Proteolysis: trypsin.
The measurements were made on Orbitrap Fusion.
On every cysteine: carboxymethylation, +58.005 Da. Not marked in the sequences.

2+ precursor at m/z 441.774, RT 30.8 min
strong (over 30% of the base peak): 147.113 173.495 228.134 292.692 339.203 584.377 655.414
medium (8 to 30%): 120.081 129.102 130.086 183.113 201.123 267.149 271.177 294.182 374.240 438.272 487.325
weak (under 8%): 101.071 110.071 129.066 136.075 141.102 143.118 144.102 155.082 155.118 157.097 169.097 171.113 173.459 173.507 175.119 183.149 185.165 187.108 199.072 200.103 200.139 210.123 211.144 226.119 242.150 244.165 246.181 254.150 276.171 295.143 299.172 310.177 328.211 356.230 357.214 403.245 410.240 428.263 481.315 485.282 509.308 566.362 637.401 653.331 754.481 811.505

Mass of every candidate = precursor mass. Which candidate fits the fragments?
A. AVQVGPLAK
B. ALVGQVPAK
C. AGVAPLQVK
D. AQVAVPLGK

Answer: C
Ion types: b and y; matched: 6 for A, 2 for B, 15 for C and 6 for D.

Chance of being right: 99%
Matched peaks: {"101.071": "a2+", "129.066": "b2+", "129.102": "y1-H2O+", "130.086": "y1-NH3+", "141.102": "int(AP-CO)", "143.118": "int(VA-CO)", "147.113": "y1+", "157.097": "int(GV)", "169.097": "int(AP)", "171.113": "int(VA)", "183.149": "int(PL-CO)", "200.139": "a3+", "210.123": "b3-H2O+", "211.144": "int(PL)", "228.134": "b3+", "242.150": "int(LQ)", "244.165": "y4++", "246.181": "y2+", "271.177": "a4+", "292.692": "y5++", "299.172": "b4+", "328.211": "y6++", "339.203": "int(PLQ)", "356.230": "y3-H2O+", "357.214": "y3-NH3+", "374.240": "y3+", "410.240": "int(APLQ)", "438.272": "int(PLQV)", "481.315": "a6+", "487.325": "y4+", "509.308": "b6+", "584.377": "y5+", "655.414": "y6+", "754.481": "y7+", "811.505": "y8+"}